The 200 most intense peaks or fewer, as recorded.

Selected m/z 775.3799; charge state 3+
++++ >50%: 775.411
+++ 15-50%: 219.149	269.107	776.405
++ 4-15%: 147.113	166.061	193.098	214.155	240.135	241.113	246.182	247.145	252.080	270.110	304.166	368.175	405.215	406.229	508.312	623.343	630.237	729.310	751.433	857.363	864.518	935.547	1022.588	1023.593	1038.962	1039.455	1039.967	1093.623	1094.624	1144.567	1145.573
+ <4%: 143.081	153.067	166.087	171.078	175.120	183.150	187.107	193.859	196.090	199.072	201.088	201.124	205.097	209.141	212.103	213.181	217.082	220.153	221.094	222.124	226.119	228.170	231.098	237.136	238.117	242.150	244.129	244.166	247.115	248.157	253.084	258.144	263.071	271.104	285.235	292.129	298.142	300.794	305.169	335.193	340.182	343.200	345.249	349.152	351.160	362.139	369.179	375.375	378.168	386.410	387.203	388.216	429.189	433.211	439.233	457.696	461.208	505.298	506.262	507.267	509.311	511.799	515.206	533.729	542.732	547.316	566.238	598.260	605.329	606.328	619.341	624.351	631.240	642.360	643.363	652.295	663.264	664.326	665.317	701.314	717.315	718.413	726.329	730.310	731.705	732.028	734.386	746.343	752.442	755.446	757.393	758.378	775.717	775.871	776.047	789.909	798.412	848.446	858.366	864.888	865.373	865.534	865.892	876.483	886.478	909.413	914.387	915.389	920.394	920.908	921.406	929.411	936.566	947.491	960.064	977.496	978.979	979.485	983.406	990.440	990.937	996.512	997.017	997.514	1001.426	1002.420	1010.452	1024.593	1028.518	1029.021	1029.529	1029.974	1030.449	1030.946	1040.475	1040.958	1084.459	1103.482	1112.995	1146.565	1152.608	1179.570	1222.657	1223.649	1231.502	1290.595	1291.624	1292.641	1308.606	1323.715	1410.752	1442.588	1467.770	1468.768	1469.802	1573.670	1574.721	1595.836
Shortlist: {"MHVM[Oxidation]DVQGSTEASAIKDYVVK": 0.99}
Mods: oxidation on M4
Formula: C99H162N26O34S2
Monoisotopic mass: 2323.1188 Da
Precursor mass error: -0.4 ppm
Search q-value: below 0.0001
Species: Rattus norvegicus
Residues the ladder does not order: none
Interpreted peaks:
  147.113 y1
  201.088 internal EA
  209.141 internal HV-CO
  228.170 y2-H2O
  231.098 internal TE
  237.136 internal HV
  241.113 a2
  244.129 internal KD
  246.182 y2
  263.071 internal M[Oxidation]D
  269.107 b2
  270.110 b2 isotope
  340.182 a3
  343.200 internal ASAI
  345.249 y3
  362.139 internal VM[Oxidation]D
  368.175 b3
  369.179 b3 isotope
  378.168 internal DYV
  429.189 b7++
  457.696 b8++
  461.208 internal VM[Oxidation]DV
  506.262 internal KDYV
  507.267 internal KDYV isotope
  508.312 y4
  509.311 y4 isotope
  511.799 y9++
  515.206 b4
  542.732 b10-H2O++
  547.316 y10++
  566.238 b5-CH4SO
  605.329 y5-H2O
  606.328 y5-H2O isotope
  623.343 y5
  624.351 y5 isotope
  630.237 b5
  631.240 b5 isotope
  701.314 a6
  729.310 b6
  730.310 b6 isotope
  731.705 y20+++
  734.386 y14++
  751.433 y6
  752.442 y6 isotope
  789.909 y15-NH3++
  798.412 y15++
  857.363 b7
  858.366 b7 isotope
  864.518 y7
  914.387 b8
  915.389 b8 isotope
  935.547 y8
  978.979 y18++
  979.485 y18++ isotope
  983.406 b9-H2O
  990.440 b18++
  990.937 b18++ isotope
  996.512 y19-CH4SO++
  997.017 y19-CH4SO++ isotope
  997.514 y19-CH4SO++ 2nd isotope
  1001.426 b9
  1022.588 y9
  1023.593 y9 isotope
  1024.593 y9 2nd isotope
  1028.518 y19++
  1029.021 y19++ isotope
  1029.529 y19++ 2nd isotope
  1084.459 b10-H2O
  1093.623 y10
  1094.624 y10 isotope
  1222.657 y11
  1231.502 b11
  1323.715 y12
  1410.752 y13
  1442.588 b14-H2O
  1467.770 y14
  1468.768 y14 isotope
  1595.836 y15
Probably mixed in: VFGYQSMDEDHQMLHVASTK, charge 3, m/z 775.02; its peaks: b2 247.145, b3 304.166, y3 335.193, y4 406.229, y5 505.298, y6 642.360, y8 886.478

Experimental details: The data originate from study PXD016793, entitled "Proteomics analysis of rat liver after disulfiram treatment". The analysed material came from Rattus norvegicus. The peptides result from digestion with trypsin. Instrument = Q Exactive; fragmentation = HCD.